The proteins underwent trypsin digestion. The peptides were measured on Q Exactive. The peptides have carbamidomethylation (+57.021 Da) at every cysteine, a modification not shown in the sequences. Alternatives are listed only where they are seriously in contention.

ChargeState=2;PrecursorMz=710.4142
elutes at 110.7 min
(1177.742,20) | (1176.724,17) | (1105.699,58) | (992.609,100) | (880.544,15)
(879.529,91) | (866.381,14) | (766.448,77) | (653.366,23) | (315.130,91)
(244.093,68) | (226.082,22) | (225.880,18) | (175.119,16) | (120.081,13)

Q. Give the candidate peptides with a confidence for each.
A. NEALLLLTYLTR (very high)

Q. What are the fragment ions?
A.
  175.119 y_1
  653.366 y_5
  766.448 y_6
  879.529 y_7
  992.609 y_8
  1105.699 y_9
  1176.724 y_10
  244.093 b_2
  315.130 b_3
  226.082 b_2-H2O